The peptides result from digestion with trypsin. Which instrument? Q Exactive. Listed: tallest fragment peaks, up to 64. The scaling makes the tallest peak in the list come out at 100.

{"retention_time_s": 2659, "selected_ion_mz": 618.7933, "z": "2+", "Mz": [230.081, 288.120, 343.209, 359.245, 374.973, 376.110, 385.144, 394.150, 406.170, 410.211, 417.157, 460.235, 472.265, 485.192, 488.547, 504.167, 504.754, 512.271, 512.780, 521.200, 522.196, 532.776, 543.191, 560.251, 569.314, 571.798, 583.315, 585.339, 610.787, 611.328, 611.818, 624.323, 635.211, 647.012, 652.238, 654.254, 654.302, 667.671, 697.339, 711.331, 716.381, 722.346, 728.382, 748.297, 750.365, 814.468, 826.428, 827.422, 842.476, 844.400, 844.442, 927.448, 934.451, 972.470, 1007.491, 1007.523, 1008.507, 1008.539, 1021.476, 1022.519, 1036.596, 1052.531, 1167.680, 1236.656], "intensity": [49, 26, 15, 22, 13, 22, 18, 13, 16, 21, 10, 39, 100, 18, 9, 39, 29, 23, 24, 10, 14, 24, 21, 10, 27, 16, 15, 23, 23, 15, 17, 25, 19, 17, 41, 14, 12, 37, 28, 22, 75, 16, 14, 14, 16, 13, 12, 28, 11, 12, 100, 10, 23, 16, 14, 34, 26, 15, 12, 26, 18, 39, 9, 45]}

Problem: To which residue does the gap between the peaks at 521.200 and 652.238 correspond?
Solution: Spacing 131.038 -> methionine (M), residue mass 131.040.

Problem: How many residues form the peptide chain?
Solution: It has 10 residues.

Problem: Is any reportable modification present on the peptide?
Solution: The answer is no.

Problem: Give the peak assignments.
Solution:
472.265 y4
585.339 y5
716.381 y6
844.442 y7
1007.491 y8
230.081 b2
521.200 b4
652.238 b5
827.422 y7-17
376.110 b3-17
504.167 b4-17
635.211 b5-17
748.297 b6-17
406.170 internal NYQ

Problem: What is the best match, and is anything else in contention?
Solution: DNYQMLPMPK
Chance of being right: 0.99
Next best: -

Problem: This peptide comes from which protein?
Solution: FAD-binding domain-containing protein (CHLRE_16g690431v5, A8JAG1), residues 485 to 494.